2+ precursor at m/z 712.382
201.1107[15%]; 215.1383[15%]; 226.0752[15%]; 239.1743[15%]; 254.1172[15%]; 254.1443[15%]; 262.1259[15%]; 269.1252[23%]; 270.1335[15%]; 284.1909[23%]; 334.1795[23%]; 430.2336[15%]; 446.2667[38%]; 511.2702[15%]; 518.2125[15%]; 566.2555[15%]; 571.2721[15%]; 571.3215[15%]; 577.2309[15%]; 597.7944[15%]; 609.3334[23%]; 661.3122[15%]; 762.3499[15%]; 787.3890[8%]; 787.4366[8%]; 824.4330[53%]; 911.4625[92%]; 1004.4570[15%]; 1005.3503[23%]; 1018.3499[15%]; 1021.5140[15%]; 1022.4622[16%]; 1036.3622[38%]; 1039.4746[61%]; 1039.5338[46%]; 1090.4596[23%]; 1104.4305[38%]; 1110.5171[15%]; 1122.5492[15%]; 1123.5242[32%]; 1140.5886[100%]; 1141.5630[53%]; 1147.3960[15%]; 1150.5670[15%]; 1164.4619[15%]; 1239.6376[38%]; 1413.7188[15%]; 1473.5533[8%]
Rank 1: ALVTQSNTYIASR
Match confidence: confident, 99%
Monoisotopic mass: 1422.7467 Da
Intensity explained: 30%
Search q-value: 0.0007
What each peak is:
911.4625  y8
824.4330  y7
1039.5338  y9
446.2667  y4
1239.6376  y11
1123.5242  y10-NH3
609.3334  y5
1021.5140  y9-H2O
1122.5492  y10-H2O

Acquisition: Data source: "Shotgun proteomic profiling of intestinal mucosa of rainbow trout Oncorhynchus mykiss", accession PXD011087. Sample organism: Oncorhynchus mykiss. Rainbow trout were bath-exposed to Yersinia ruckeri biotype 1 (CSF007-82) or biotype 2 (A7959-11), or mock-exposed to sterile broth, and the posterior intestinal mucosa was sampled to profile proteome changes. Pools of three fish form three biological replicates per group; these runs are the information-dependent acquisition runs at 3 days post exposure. Digestion was done with trypsin. Instrument for these spectra: TripleTOF 5600.